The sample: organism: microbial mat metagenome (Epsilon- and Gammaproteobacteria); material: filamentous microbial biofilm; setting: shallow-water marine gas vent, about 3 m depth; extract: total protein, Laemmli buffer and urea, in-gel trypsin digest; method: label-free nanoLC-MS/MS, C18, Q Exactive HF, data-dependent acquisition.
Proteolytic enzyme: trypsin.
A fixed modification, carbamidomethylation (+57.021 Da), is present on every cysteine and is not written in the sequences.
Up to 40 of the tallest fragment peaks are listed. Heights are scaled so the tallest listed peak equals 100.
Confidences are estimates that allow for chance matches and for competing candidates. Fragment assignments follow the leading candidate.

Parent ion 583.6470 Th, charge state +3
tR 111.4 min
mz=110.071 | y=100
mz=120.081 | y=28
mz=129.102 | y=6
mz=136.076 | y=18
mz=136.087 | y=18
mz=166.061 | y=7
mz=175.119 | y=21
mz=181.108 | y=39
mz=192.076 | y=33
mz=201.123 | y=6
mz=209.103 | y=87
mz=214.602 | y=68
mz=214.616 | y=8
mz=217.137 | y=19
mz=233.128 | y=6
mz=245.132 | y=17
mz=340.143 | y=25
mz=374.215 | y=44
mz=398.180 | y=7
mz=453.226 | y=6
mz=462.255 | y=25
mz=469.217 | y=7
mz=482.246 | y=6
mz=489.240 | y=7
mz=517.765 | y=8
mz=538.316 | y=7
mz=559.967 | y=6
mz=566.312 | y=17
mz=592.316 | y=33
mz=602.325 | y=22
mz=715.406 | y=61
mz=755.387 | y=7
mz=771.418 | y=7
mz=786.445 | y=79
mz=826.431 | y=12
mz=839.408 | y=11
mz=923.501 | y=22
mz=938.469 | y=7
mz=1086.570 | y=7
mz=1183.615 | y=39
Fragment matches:
| m/z | ion |
|---|---|
| 110.071 | imm. H |
| 209.103 | b2 |
| 786.445 | y7 |
| 715.406 | y6 |
| 374.215 | y3 |
| 1183.615 | y10 |
| 181.108 | a2 |
| 592.316 | y10(2+) |
| 340.143 | b3 |
| 462.255 | y8(2+) |
| 602.325 | y5 |
| 923.501 | y8 |
| 175.119 | y1 |
| 217.137 | internal-ML-CO |
| 136.076 | imm. Y |
| 245.132 | internal-ML |
| 566.312 | b5 |
| 826.431 | b7 |
| 517.765 | b9(2+) |
| 489.240 | y4 |
| 398.180 | internal-PYH |
| 1086.570 | y9 |
| 469.217 | internal-PYHA |
| 538.316 | a5 |
| 482.246 | b8(2+) |
| 453.226 | b4 |
| 559.967 | y14(3+) |
Shortlist:
* AHMLLPYHALIDQAR: 99%
PTMs: none | Precursor mass error: -0.0 ppm | Cleavages seen: 13 of 14 | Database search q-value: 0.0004